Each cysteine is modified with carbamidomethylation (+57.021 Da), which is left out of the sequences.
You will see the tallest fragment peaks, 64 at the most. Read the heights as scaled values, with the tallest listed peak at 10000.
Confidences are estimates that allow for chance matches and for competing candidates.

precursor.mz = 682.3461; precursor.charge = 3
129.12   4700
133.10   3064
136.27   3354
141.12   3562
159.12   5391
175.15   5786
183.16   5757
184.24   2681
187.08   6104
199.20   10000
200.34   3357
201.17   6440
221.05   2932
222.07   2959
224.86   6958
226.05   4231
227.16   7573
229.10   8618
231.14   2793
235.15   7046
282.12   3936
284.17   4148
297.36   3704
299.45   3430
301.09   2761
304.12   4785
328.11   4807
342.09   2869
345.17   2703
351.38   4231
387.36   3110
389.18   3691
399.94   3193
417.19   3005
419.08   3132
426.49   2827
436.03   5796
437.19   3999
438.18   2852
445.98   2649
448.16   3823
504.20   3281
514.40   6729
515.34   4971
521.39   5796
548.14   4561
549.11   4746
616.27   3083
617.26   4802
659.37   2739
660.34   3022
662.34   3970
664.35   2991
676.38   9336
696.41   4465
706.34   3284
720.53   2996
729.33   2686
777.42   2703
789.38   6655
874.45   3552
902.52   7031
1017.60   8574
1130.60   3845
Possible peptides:
#1 QTAM[+15.9949]PAISVLDLLQDEER, firm
Elemental formula: C86H145N23O32S
Matched intensity: 22%
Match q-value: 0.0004
Source protein: Afadin (rCG_29130, A6KS85)
Species: Rattus norvegicus
Residues the ladder does not order: Q1-A3, P5-A6, S8-V9, D15-E16
Fragment annotation:
129.12   4700 n/a
133.10   3064 n/a
136.27   3354 n/a
141.12   3562 n/a
159.12   5391 n/a
175.15   5786 y1+
183.16   5757 n/a
184.24   2681 n/a
187.08   6104 n/a
199.20   10000 n/a
200.34   3357 n/a
201.17   6440 n/a
221.05   2932 n/a
222.07   2959 n/a
224.86   6958 n/a
226.05   4231 n/a
227.16   7573 n/a
229.10   8618 n/a
231.14   2793 n/a
235.15   7046 n/a
282.12   3936 n/a
284.17   4148 n/a
297.36   3704 n/a
299.45   3430 n/a
301.09   2761 b3+
304.12   4785 y2+
328.11   4807 n/a
342.09   2869 n/a
345.17   2703 n/a
351.38   4231 n/a
387.36   3110 n/a
389.18   3691 n/a
399.94   3193 n/a
417.19   3005 n/a
419.08   3132 n/a
426.49   2827 n/a
436.03   5796 n/a
437.19   3999 n/a
438.18   2852 n/a
445.98   2649 n/a
448.16   3823 b4+
504.20   3281 n/a
514.40   6729 n/a
515.34   4971 n/a
521.39   5796 n/a
548.14   4561 y4+
549.11   4746 n/a
616.27   3083 b6+
617.26   4802 n/a
659.37   2739 n/a
660.34   3022 n/a
662.34   3970 n/a
664.35   2991 n/a
676.38   9336 y5+
696.41   4465 n/a
706.34   3284 n/a
720.53   2996 n/a
729.33   2686 b7+
777.42   2703 n/a
789.38   6655 y6+
874.45   3552 n/a
902.52   7031 y7+
1017.60   8574 y8+
1130.60   3845 y9+

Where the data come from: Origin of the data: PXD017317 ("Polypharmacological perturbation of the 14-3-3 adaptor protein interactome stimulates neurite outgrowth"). The material is from Rattus norvegicus. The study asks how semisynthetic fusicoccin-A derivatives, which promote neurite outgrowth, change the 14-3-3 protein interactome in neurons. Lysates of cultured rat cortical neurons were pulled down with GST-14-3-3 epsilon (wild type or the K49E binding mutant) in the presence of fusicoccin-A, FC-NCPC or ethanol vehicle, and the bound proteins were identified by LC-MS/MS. Recorded for this sample: material: cortical neuron lysate; time: 7 days in vitro; extract: GST-14-3-3 epsilon pull-down. Enzymatic digestion was performed using trypsin. The experiment used Orbitrap Fusion as its mass spectrometer. Fragment m/z values are accurate only to about 0.5.